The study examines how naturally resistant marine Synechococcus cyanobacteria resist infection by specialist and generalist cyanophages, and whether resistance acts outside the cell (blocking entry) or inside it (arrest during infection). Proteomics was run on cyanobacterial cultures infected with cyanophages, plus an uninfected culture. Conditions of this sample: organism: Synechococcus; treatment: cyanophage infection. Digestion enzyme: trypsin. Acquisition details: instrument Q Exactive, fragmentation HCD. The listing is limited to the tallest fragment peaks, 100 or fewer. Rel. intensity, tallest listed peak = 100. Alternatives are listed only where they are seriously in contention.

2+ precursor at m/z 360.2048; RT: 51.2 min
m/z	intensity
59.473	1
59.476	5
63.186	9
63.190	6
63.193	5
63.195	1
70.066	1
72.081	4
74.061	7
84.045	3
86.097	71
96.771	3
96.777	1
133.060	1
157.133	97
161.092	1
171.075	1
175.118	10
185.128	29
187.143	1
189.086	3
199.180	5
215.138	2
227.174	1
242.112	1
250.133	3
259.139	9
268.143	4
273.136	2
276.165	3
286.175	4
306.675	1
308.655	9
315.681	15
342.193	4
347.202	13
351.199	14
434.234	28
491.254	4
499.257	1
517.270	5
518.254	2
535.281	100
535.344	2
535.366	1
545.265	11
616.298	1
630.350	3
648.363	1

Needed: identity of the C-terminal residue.
The residue is arginine (R).

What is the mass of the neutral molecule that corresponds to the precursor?
By the relation M = (m/z − 1.00728) × 2, M is 718.395 Da.

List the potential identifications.
1. ALTSATR: almost certain, 99%

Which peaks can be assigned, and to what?
imm. T 74.061
imm. L/I 86.097
a_2 157.133
internal TS-CO 161.092
internal TS-H2O 171.075
y_1 175.118
b_2 185.128
internal LT-CO 187.143
internal TS 189.086
internal LT 215.138
y_2-NH3 259.139
y_5++ 268.143
y_2 276.165
b_3 286.175
y_6-H2O++ 315.681
y_3 347.202
prec-H2O++ 351.199
y_4 434.234
y_5-H2O 517.270
y_5-NH3 518.254
y_5 535.281
y_6-H2O 630.350
y_6 648.363

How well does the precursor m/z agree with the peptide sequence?
The expected m/z is 360.2060, making the error -3.2 ppm.